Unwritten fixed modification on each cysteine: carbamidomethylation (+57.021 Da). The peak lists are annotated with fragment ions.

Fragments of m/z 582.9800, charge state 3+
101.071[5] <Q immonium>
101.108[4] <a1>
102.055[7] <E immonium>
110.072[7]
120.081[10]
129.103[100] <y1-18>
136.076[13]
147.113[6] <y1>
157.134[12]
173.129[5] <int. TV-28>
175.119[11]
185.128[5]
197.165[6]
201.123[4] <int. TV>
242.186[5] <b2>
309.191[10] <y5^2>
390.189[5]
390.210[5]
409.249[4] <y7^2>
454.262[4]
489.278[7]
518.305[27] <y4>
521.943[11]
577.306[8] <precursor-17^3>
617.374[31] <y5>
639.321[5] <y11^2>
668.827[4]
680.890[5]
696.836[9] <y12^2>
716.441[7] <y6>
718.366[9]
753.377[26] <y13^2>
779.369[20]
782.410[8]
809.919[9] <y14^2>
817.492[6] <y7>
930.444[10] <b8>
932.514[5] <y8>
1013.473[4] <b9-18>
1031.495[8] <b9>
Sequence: KILDDTEDTVVSQRK
Chance of being right: 0.99
Formula: C73H127N21O28 | Share of listed intensity explained: 68% | Bond coverage: 10 of 14 | Protein: RNA-binding protein 34 (RBM34, P42696) | Protein positions: 156-170 | Observed mass: 1745.918 Da | Order not fixed by the main ion series: D5-E7, S12-R14

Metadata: The sample was sourced from Homo sapiens. The peptides result from digestion with trypsin. The data were collected using HCD fragmentation.